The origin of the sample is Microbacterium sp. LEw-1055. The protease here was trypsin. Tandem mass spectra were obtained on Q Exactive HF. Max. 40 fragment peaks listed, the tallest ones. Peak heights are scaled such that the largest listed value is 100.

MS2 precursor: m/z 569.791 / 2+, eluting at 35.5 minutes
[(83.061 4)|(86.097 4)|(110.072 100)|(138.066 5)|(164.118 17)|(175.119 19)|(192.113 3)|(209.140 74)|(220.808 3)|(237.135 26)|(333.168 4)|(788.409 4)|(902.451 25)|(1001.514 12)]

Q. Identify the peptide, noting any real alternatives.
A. HVNGQWLER
Reliability: high
Lower-ranked matches: none found

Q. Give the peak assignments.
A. 86.097 [imm(L/I)], 110.072 [imm(H)], 175.119 [y1], 209.140 [a2], 237.135 [b2], 333.168 [b3-H2O], 788.409 [y6], 902.451 [y7], 1001.514 [y8]